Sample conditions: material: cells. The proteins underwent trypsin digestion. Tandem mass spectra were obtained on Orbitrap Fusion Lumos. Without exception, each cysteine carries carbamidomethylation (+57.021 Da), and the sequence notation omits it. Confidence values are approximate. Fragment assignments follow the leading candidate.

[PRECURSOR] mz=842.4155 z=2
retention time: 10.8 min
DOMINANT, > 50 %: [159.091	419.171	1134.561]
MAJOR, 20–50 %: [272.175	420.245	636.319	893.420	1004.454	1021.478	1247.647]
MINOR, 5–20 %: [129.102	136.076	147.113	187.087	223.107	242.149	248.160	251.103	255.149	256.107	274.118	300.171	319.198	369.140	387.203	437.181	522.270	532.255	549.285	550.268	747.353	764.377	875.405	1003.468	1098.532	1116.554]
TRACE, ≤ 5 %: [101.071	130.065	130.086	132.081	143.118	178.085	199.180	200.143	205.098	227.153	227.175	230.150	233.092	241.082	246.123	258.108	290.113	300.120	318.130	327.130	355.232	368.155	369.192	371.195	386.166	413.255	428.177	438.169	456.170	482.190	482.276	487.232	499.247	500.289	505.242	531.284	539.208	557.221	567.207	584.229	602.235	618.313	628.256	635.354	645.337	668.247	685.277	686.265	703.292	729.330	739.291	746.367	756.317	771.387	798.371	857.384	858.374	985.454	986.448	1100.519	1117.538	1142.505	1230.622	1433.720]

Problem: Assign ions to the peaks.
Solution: y(1) = 147.113, y(2) = 248.160, y(3) = 319.198, y(4) = 420.245, y(5) = 549.285, y(6) = 636.319, y(7) = 764.377, y(8) = 893.420, y(9) = 1021.478, y(10) = 1134.561, y(11) = 1247.647, y(12) = 1433.720, b(2) = 251.103, b(3) = 437.181, b(4) = 550.268, y(1)-H2O = 129.102, y(1)-NH3 = 130.086, y(2)-H2O = 230.150, y(6)-H2O = 618.313, y(7)-H2O = 746.367, y(7)-NH3 = 747.353, y(8)-H2O = 875.405, y(9)-H2O = 1003.468, y(9)-NH3 = 1004.454, y(10)-H2O = 1116.554, y(11)-NH3 = 1230.622, b(2)-H2O = 233.092, b(3)-H2O = 419.171, b(4)-H2O = 532.255, b(5)-H2O = 645.337, b(9)-H2O = 1117.538, a(2) = 223.107, a(4) = 522.270, LL-CO internal = 199.180, LL internal = 227.175, LQ internal = 242.149, SW-CO internal = 246.123, SW-H2O internal = 256.107, QE internal = 258.108, WL-CO internal = 272.175, SW internal = 274.118, SET-H2O internal = 300.120, WL internal = 300.171, SET internal = 318.130, LLQ internal = 355.232, QEQ-H2O internal = 368.155, SWL-H2O internal = 369.192, LQE internal = 371.195, QEQ internal = 386.166, SWL internal = 387.203, WLL internal = 413.255, LQEQ internal = 499.247, SWLL internal = 500.289, immonium Q = 101.071, immonium Y = 136.076, immonium W = 159.091

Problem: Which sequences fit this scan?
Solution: YSWLLQEQSETATK
Assignment confidence: 99%
Alternative assignments: none

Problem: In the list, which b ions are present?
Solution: b2, b3 and b4.

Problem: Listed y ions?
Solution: y1, y2, y3, y4, y5, y6, y7, y8, y9, y10, y11 and y12.

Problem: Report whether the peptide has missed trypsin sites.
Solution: There are none.

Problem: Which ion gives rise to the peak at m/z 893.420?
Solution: That peak, m/z 893.420, is y(8): the last 8 residues (EQSETATK), charge 1+.